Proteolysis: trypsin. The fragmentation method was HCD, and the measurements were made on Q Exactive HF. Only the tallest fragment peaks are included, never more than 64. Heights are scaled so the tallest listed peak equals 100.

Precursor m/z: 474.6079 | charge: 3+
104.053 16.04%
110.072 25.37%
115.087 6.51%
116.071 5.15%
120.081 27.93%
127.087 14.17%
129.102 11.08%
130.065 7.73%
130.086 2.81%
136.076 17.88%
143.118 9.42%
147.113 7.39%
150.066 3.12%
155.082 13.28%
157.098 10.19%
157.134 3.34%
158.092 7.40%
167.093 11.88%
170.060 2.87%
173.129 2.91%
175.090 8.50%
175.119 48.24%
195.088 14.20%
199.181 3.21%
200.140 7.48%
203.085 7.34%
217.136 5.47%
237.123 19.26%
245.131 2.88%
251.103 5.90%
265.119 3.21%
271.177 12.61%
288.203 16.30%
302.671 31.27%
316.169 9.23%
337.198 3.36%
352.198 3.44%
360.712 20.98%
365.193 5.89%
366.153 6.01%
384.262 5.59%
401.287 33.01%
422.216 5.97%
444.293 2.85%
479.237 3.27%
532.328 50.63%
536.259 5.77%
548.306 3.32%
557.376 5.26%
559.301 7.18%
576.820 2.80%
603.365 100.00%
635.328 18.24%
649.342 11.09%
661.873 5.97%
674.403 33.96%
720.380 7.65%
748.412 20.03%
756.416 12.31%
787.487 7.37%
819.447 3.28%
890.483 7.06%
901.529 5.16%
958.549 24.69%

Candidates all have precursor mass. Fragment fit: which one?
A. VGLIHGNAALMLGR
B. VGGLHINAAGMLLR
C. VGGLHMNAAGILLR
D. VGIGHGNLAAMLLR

Selected: D, VGIGHGNLAAMLLR. Tally of matched b and y ions: 4 for A, 9 for B, 7 for C and 17 for D.

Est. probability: 0.99
Ions assigned:
| m/z | ion |
|---|---|
| 104.053 | imm M |
| 110.072 | imm H |
| 129.102 | a2 |
| 157.098 | b2 |
| 158.092 | y1-NH3 |
| 167.093 | GH-CO internal |
| 175.090 | AM-CO internal |
| 175.119 | y1 |
| 195.088 | GH internal |
| 203.085 | AM internal |
| 217.136 | ML-CO internal |
| 245.131 | ML internal |
| 271.177 | y2-NH3 |
| 288.203 | y2 |
| 316.169 | AML internal |
| 365.193 | GIGH internal |
| 366.153 | GHGN internal |
| 384.262 | y3-NH3 |
| 401.287 | y3 |
| 422.216 | HGNL internal |
| 532.328 | y4 |
| 548.306 | y10²⁺ |
| 559.301 | b12-NH3²⁺ |
| 576.820 | y11²⁺ |
| 603.365 | y5 |
| 635.328 | b7 |
| 661.873 | y13²⁺ |
| 674.403 | y6 |
| 748.412 | b8 |
| 787.487 | y7 |
| 819.447 | b9 |
| 890.483 | b10 |
| 901.529 | y8 |
| 958.549 | y9 |